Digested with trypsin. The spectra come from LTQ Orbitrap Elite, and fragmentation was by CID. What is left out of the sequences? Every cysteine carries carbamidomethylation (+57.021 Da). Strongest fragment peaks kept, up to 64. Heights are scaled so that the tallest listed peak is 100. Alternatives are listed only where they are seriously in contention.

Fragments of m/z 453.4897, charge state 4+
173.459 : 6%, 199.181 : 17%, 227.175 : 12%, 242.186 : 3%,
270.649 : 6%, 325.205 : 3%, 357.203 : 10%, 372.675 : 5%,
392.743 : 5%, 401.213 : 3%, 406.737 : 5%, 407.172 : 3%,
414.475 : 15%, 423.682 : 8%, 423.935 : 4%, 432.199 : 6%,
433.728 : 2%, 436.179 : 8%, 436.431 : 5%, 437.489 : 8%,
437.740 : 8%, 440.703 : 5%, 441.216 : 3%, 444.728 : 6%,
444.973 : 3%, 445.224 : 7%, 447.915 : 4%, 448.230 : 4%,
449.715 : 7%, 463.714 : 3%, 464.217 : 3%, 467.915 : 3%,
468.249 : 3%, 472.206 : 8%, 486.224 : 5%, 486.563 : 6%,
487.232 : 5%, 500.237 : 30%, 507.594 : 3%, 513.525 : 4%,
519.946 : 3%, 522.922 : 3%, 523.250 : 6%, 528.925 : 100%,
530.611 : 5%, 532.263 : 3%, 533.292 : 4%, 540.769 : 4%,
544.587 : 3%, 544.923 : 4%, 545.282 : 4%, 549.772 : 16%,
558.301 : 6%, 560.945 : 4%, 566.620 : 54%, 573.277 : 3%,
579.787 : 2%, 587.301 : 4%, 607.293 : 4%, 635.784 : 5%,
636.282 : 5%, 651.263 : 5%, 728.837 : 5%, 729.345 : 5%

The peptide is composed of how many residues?
Its length is 16 residues.

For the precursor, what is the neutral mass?
(m/z − 1.00728) × 4 = 1809.930 Da.

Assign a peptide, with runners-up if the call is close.
LLKPNM(ox)VTPGHACTQK
ID confidence: 90%

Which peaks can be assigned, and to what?
607.293: y_5, 372.675: y_6++, 449.715: y_8++, 500.237: y_9++, 549.772: y_10++, 728.837: y_13++, 486.224: y_13+++, 528.925: y_14+++, 566.620: y_15+++, 227.175: b_2, 357.203: b_6++, 406.737: b_7++, 440.703: y_8-H2O++, 540.769: y_10-H2O++, 199.181: a_2, 437.489: precursor-CH4SO++++, 242.186: internal LK, 487.232: internal KPNM(ox), 437.740: precursor-CH4SO++++ 13C, 486.563: y_13+++ 13C

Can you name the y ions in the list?
y5, y6, y8, y9, y10, y13, y14 and y15.

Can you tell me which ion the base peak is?
m/z 528.925 represents y_14+++, namely the last 14 residues (KPNMVTPGHACTQK), charge 3+.

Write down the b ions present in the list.
b2, b6 and b7.